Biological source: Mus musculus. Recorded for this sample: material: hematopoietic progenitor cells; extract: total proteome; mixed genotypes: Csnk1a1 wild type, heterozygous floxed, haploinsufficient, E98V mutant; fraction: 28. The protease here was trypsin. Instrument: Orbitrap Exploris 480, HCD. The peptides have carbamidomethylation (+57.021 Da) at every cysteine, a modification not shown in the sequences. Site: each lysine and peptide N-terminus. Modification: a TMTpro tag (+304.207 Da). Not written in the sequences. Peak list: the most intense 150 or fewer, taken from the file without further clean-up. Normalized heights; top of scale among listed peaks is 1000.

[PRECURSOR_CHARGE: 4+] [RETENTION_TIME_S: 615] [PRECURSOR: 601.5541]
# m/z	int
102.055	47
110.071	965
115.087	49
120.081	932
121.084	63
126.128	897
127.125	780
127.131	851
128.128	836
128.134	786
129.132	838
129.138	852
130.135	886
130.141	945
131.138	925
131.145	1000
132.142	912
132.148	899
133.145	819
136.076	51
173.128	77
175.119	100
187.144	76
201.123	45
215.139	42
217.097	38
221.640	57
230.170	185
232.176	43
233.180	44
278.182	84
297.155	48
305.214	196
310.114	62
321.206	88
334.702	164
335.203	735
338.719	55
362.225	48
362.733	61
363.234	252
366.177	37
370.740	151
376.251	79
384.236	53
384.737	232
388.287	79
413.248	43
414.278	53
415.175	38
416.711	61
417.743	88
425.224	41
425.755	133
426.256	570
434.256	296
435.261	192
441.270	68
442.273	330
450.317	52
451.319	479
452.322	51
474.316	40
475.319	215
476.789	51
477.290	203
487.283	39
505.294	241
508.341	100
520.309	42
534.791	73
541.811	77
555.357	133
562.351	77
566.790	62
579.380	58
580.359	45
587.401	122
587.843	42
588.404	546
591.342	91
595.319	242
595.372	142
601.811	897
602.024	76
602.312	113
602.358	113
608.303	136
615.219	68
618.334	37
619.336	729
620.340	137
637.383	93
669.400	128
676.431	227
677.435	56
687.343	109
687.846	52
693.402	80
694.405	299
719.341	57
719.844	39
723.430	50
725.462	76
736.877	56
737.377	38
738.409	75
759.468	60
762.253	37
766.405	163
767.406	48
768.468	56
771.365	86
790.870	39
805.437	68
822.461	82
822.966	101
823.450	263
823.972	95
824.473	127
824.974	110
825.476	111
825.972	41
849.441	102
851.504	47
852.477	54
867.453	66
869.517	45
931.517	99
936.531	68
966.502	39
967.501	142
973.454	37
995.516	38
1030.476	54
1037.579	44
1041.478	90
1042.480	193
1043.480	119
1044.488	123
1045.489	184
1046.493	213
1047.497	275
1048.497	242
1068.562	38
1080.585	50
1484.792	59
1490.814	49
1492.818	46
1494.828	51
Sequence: EANFTVSSMHGDM[Oxidation]PQK
Match confidence: probable, 90%
Runners-up: EANFTVSSM[Oxidation]HGDMPQK (unlikely, 10%)
The site of the modification is ambiguous.
Mods: oxidation on M13
Calculated monoisotopic mass: 2402.1856 Da
Matched intensity: 60%
Bond coverage: 12 of 15
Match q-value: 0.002
Observed mass: 2402.187 Da
Marked peaks (top candidate): 451.319 y1 +K | 579.380 y2 +Q | 676.431 y3 +P | 338.719 y3²⁺ | 995.516 y6 +GDM[Oxidation] | 566.790 y7²⁺ +H | 719.341 y10²⁺ +SSM | 434.256 b1 +E | 505.294 b2 +A | 619.336 b3 +N | 766.405 b4 +F | 867.453 b5 +T | 790.870 b12²⁺ | 562.351 y2-NH3 | 759.468 y4-CH4SO | 931.517 y6-CH4SO | 534.791 y7-CH4SO²⁺ | 687.343 y10-CH4SO²⁺ | 487.283 b2-H2O | 849.441 b5-H2O | 591.342 a3 | 738.409 a4 | 310.114 internal-HGD | 102.055 imm(E) | 110.071 imm(H) | 120.081 imm(F) | 305.214 cleaved tag | 126.128 tag reporter | 127.125 tag reporter | 127.131 tag reporter | 128.128 tag reporter | 128.134 tag reporter | 129.132 tag reporter | 129.138 tag reporter | 130.135 tag reporter | 130.141 tag reporter | 131.138 tag reporter | 131.145 tag reporter | 132.142 tag reporter | 132.148 tag reporter | 133.145 tag reporter | 121.084 imm(F) isotope | 452.322 y1 isotope | 620.340 b3 isotope | 677.435 y3 isotope | 687.846 y10-CH4SO²⁺ isotope | 719.844 y10²⁺ isotope | 767.406 b4 isotope